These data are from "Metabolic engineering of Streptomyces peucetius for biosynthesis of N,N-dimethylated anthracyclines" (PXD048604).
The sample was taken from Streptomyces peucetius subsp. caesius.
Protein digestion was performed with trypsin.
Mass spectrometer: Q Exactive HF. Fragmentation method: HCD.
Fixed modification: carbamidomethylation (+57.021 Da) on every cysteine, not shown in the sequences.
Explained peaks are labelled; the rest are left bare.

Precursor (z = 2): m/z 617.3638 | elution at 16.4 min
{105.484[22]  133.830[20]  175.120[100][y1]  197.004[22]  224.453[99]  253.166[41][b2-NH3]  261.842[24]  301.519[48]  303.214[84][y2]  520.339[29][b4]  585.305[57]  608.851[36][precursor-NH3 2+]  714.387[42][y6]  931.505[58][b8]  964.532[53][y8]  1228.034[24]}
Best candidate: LRHIPNAEKR [90%]
Mods: none
Chemical formula: C53H92N20O14
Calculated monoisotopic mass: 1232.7102 Da
Precursor error: +2.3 ppm
Share of listed intensity explained: 58%
Backbone bonds with an ion: 4 of 9
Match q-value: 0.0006
Precursor neutral mass: 1232.713 Da